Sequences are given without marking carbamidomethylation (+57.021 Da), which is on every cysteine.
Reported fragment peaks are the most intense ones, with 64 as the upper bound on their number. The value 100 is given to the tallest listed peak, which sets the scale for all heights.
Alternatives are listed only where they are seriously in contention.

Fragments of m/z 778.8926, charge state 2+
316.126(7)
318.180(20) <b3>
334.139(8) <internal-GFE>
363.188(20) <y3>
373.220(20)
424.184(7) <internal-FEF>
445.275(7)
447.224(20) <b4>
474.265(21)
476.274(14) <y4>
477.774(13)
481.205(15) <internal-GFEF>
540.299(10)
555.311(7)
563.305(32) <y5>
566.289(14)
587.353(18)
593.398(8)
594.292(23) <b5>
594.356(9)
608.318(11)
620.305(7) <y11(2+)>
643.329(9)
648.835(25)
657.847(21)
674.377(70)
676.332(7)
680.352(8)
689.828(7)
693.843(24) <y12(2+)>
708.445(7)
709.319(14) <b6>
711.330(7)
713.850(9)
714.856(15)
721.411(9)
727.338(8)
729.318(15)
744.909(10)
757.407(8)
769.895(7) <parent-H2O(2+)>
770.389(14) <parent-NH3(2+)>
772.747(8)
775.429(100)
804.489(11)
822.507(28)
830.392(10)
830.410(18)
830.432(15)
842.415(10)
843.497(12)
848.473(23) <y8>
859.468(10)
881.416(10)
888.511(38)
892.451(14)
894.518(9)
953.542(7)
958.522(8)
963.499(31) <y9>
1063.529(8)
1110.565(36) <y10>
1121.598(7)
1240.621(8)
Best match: LGFEFDATISLSEK
ID confidence: firm
Mods: none | Chemical formula: C71H109N15O24 | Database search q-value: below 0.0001

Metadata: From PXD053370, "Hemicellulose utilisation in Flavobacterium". organism=Flavobacterium sp. F52. The sample: strain: DSM2064 (UW101); material: whole cells; medium: minimal A medium with xyloglucan. Enzyme used for proteolysis: trypsin. Instrument: Orbitrap Fusion.